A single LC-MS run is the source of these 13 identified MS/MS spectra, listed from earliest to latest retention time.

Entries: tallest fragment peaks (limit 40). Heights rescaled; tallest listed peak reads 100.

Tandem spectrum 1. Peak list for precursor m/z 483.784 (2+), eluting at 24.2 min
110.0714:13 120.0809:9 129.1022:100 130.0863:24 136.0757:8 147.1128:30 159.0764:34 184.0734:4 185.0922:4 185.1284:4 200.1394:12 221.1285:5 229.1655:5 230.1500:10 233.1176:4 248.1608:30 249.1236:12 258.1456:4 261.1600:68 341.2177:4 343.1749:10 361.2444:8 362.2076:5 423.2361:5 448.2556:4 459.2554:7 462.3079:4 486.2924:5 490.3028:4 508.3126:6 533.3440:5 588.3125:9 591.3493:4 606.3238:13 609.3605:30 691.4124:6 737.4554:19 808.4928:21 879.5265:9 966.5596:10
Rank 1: SAAKTFITK - 0.99
Cleavages seen: 8 of 8
Residues whose order the peaks leave open: none
Annotated peaks:
y(1)-H2O: 129.1022
int FI: 261.1600
b(2): 159.0764
y(5): 609.3605
y(2): 248.1608
y(1): 147.1128
y(1)-NH3: 130.0863
y(7): 808.4928
y(6): 737.4554
b(6): 606.3238
int AK: 200.1394
int TF: 249.1236
y(2)-H2O: 230.1500
prec: 966.5596
Imm-F: 120.0809
y(8): 879.5265
b(6)-H2O: 588.3125
y(3): 361.2444
b(5): 459.2554
y(4): 508.3126
int TFI: 362.2076
b(5)-H2O++: 221.1285
y(5)-H2O: 591.3493
int AKTF: 448.2556
y(4)-H2O: 490.3028

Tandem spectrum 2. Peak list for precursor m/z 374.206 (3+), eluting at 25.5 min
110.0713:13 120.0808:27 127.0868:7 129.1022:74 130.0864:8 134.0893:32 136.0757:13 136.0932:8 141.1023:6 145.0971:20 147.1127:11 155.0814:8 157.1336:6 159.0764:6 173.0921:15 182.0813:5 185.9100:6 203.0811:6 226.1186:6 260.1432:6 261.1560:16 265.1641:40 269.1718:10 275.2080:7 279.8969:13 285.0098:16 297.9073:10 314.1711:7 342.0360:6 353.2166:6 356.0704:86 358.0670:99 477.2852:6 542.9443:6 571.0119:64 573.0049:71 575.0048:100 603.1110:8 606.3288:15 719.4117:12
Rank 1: ATASAIEAMKK - 0.90
Cleavages seen: 6 of 10
Residues whose order the peaks leave open: A1-T2, A3-A5, A8-M9
Annotated peaks:
y(1)-H2O: 129.1022
a(2): 145.0971
y(5): 606.3288
b(2): 173.0921
y(6): 719.4117
y(1): 147.1127
y(1)-NH3: 130.0864
b(2)-H2O: 155.0814
y(2): 275.2080
y(4): 477.2852
b(3)-H2O: 226.1186

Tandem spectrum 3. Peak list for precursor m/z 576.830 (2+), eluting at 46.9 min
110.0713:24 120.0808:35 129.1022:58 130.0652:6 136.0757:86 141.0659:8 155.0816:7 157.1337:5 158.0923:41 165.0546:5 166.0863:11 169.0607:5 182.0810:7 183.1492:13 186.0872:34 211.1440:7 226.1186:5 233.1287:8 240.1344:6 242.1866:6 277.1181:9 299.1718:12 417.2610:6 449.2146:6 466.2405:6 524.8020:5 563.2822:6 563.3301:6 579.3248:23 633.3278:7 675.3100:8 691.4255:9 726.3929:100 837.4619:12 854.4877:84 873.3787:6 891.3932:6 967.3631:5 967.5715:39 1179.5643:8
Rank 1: NALKFIRQY - 0.99
Cleavages seen: 6 of 8
Residues whose order the peaks leave open: N1-A2, R7-Q8
Annotated peaks:
y(5): 726.3929
Imm-Y: 136.0757
y(6): 854.4877
a(2): 158.0923
y(7): 967.5715
Imm-F: 120.0808
b(2): 186.0872
y(4): 579.3248
y(6)-NH3: 837.4619
b(3): 299.1718
y(1): 182.0810
y(3)-NH3: 449.2146
y(3): 466.2405
int LK: 242.1866
int FIR: 417.2610
b(2)-NH3: 169.0607

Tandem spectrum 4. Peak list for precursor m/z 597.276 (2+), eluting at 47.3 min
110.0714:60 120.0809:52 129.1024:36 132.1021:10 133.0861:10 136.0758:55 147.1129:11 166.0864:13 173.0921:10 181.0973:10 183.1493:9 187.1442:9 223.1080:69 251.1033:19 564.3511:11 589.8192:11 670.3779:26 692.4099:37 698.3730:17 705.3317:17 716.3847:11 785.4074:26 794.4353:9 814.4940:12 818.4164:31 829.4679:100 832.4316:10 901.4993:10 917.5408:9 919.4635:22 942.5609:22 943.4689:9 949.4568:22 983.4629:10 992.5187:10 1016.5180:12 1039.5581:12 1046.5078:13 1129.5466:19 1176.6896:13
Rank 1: M[Oxidation]PMLNERTW - 0.90
Cleavages seen: 4 of 8
Residues whose order the peaks leave open: N5-W9
Annotated peaks:
y(6): 818.4164
y(7): 949.4568
y(5): 705.3317
y(8): 1046.5078
b(2)-CH4SO: 181.0973

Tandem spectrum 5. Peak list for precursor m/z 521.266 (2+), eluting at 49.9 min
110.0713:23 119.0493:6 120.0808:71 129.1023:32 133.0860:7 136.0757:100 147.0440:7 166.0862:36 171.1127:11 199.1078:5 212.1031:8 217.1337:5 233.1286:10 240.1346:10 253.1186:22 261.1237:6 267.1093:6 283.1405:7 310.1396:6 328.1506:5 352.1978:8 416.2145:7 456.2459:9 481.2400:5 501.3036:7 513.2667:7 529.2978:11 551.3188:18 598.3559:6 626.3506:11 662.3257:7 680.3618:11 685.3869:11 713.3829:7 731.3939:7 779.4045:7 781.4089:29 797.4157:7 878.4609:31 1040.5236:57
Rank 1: YPTEKGLSF - 0.99
Cleavages seen: 6 of 8
Residues whose order the peaks leave open: K5-L7
Annotated peaks:
Imm-Y: 136.0757
Imm-F: 120.0808
y(1): 166.0862
y(8): 878.4609
y(7): 781.4089
y(2): 253.1186
y(5): 551.3188
int PTEKGL: 626.3506
int GL: 171.1127
y(6): 680.3618
a(2): 233.1286
int PTEK: 456.2459
int PTEKG: 513.2667
int TEKG: 416.2145
b(2): 261.1237
int PTE-H2O: 310.1396
int PT: 199.1078
int PTE: 328.1506

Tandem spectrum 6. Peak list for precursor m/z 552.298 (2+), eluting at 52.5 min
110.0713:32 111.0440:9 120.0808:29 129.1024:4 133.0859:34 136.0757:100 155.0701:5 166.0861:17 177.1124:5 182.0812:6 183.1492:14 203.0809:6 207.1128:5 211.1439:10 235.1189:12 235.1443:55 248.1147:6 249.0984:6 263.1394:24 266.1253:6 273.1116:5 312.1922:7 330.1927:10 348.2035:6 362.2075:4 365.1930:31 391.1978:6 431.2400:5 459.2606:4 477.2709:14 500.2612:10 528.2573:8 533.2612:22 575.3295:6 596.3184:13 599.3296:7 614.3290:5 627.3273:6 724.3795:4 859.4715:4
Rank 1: VYVQHPITF - 0.99
Cleavages seen: 6 of 8
Residues whose order the peaks leave open: V1-Y2, I7-T8
Annotated peaks:
Imm-Y: 136.0757
a(2): 235.1443
Imm-H: 110.0713
int VQH: 365.1930
Imm-F: 120.0808
b(2): 263.1394
y(1): 166.0861
int PI-CO: 183.1492
y(4): 477.2709
y(5)-H2O: 596.3184
int HP: 235.1189
int PI: 211.1439
int YVQH: 528.2573
int PIT: 312.1922
a(5): 599.3296
int YVQ: 391.1978
b(5): 627.3273
int QH: 266.1253
int HPI: 348.2035
y(5): 614.3290
b(3): 362.2075
y(4)-H2O: 459.2606
b(6): 724.3795

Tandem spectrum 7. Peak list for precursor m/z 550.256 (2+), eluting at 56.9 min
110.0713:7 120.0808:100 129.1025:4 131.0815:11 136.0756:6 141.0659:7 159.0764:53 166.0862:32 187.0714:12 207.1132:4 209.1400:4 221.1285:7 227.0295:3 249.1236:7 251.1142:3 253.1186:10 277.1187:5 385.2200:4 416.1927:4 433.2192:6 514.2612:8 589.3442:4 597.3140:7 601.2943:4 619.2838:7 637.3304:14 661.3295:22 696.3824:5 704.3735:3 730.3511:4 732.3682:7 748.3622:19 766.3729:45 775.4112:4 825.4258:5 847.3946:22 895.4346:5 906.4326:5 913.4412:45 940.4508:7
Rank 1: DAFERIDSF - 0.99
Cleavages seen: 7 of 8
Residues whose order the peaks leave open: D1-A2
Annotated peaks:
Imm-F: 120.0808
a(2): 159.0764
y(7): 913.4412
y(6): 766.3729
y(1): 166.0862
b(7): 847.3946
y(6)-H2O: 748.3622
y(5): 637.3304
b(2): 187.0714
y(2): 253.1186
int ERID: 514.2612
int FE-CO: 249.1236
b(6): 732.3682
b(5): 619.2838
int FER: 433.2192
int FE: 277.1187
y(7)-H2O: 895.4346
int RID: 385.2200
a(6): 704.3735

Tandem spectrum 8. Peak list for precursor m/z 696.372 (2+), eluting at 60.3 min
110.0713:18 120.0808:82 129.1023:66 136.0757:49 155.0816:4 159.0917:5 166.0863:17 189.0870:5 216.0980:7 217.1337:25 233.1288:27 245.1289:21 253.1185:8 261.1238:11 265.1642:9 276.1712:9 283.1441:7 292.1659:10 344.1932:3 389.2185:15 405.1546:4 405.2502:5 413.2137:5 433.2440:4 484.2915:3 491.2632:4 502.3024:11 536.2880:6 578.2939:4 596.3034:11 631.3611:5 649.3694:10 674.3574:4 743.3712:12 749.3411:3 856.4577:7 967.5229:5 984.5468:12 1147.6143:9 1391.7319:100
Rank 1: FPYKIFKNTSF - 0.99
Cleavages seen: 7 of 10
Residues whose order the peaks leave open: F1-P2, K7-T9
Annotated peaks:
prec: 1391.7319
Imm-F: 120.0808
Imm-Y: 136.0757
int PY-CO: 233.1288
a(2): 217.1337
b(2): 245.1289
y(1): 166.0863
int PYK: 389.2185
y(6): 743.3712
y(8): 984.5468
y(5): 596.3034
int PYKI: 502.3024
int PY: 261.1238
b(5): 649.3694
int YK: 292.1659
y(9): 1147.6143
int FK: 276.1712
y(2): 253.1185
y(7): 856.4577
int NT: 216.0980
b(4): 536.2880
b(5)-H2O: 631.3611
y(8)-NH3: 967.5229
int YKI: 405.2502
int TS: 189.0870
y(5)-H2O: 578.2939
int FKNT: 491.2632
int KNT: 344.1932

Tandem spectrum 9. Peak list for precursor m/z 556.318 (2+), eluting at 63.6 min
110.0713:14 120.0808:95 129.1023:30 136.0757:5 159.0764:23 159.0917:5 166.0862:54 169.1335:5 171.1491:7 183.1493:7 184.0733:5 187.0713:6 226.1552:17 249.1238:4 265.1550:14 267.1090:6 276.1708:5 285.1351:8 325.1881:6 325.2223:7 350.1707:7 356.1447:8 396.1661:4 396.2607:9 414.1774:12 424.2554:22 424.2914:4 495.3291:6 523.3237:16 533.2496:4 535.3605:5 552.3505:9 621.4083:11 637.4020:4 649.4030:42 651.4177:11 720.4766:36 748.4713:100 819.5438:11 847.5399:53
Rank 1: KPFQAVFKF - 0.85
Cleavages seen: 2 of 8
Residues whose order the peaks leave open: K1-P2, F3-K8
Annotated peaks:
Imm-F: 120.0808
y(1): 166.0862
b(2): 226.1552
y(2)-H2O: 276.1708

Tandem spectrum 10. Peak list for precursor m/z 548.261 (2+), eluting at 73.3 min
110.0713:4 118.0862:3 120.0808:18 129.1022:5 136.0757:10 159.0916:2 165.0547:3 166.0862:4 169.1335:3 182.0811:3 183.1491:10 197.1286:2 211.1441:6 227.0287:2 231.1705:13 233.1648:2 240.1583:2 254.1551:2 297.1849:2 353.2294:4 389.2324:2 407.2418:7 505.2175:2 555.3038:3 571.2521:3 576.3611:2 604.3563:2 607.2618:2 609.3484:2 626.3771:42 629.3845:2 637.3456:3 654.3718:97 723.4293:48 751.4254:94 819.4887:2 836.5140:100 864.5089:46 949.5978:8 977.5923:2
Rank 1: SPWEAFPVY - 0.90
Cleavages seen: 2 of 8
Residues whose order the peaks leave open: S1-A5, F6-V8
Annotated peaks:
Imm-F: 120.0808
Imm-Y: 136.0757
y(1): 182.0811
b(5): 571.2521
Imm-W: 159.0916

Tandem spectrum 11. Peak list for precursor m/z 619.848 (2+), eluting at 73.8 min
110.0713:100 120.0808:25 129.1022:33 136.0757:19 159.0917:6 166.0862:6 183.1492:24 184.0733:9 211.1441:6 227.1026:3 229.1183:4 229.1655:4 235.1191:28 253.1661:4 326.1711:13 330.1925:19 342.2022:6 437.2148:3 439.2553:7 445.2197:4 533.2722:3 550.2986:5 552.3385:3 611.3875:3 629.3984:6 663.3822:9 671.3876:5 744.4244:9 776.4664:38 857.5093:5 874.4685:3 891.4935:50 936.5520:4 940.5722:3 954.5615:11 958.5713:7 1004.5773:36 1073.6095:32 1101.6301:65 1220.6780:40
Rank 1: HPIDLLLRDF - 0.99
Cleavages seen: 8 of 9
Residues whose order the peaks leave open: R8-D9
Annotated peaks:
Imm-H: 110.0713
y(9): 1101.6301
y(7): 891.4935
y(6): 776.4664
y(8): 1004.5773
b(9): 1073.6095
b(2): 235.1191
Imm-F: 120.0808
int PI-CO: 183.1492
b(3)-H2O: 330.1925
int PID: 326.1711
y(5): 663.3822
int PIDL: 439.2553
y(1): 166.0862
int IDL: 342.2022
int PI: 211.1441
y(4): 550.2986
b(6)-H2O: 671.3876
int ID: 229.1183
b(4)-H2O: 445.2197
int PIDLL: 552.3385
y(3): 437.2148
y(4)-NH3: 533.2722
b(8)-H2O: 940.5722
y(7)-NH3: 874.4685

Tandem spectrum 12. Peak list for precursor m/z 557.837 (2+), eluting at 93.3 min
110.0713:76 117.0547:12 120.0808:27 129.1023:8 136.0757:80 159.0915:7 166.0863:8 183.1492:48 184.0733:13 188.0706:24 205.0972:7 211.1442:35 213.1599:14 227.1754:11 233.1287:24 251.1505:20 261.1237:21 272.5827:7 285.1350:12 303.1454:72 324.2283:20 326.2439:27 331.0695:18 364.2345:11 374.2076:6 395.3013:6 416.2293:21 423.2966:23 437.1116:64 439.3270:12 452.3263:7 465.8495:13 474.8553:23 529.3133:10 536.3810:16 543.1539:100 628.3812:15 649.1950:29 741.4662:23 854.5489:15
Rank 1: YPLLVILHF - 0.99
Cleavages seen: 7 of 8
Residues whose order the peaks leave open: Y1-P2
Annotated peaks:
Imm-Y: 136.0757
Imm-H: 110.0713
y(2): 303.1454
int PL-CO: 183.1492
int PL: 211.1442
Imm-F: 120.0808
int LLV: 326.2439
a(2): 233.1287
y(6): 741.4662
int PLLV: 423.2966
y(3): 416.2293
b(2): 261.1237
int LH: 251.1505
int PLL: 324.2283
int PLLVI: 536.3810
y(7): 854.5489
y(5): 628.3812
int LV: 213.1599
y(2)-H2O: 285.1350
int LLVI: 439.3270
int LL: 227.1754
int ILH: 364.2345
y(4): 529.3133
y(1): 166.0863
b(3): 374.2076

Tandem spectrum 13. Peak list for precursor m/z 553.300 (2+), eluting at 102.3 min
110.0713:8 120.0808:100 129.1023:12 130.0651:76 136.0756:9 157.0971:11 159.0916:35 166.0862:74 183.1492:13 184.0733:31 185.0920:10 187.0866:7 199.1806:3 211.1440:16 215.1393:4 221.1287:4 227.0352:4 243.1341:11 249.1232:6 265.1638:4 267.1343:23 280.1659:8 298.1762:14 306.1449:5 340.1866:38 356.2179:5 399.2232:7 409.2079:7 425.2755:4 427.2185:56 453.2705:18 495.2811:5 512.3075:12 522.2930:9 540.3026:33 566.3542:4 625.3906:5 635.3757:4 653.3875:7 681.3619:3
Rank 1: SPLEILWTF - 0.99
Cleavages seen: 7 of 8
Residues whose order the peaks leave open: S1-P2
Annotated peaks:
Imm-F: 120.0808
y(1): 166.0862
b(4): 427.2185
int PLE: 340.1866
Imm-W: 159.0916
b(5): 540.3026
y(2): 267.1343
int PLEI: 453.2705
int PL: 211.1440
b(3): 298.1762
int PL-CO: 183.1492
a(5): 512.3075
int LE: 243.1341
a(2): 157.0971
b(2): 185.0920
b(5)-H2O: 522.2930
b(3)-H2O: 280.1659
b(6): 653.3875
a(4): 399.2232
b(4)-H2O: 409.2079
y(2)-H2O: 249.1232
a(6): 625.3906
int LEI: 356.2179
b(6)-H2O: 635.3757
int PLEIL: 566.3542
int LE-CO: 215.1393

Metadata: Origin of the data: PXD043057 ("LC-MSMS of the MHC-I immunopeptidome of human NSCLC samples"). Sample species: Homo sapiens. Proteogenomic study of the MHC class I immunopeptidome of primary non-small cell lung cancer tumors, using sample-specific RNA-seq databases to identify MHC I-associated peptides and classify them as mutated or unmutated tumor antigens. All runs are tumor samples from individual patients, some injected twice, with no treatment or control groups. No protease digestion was performed before the peptides were measured. Run on orbitrap.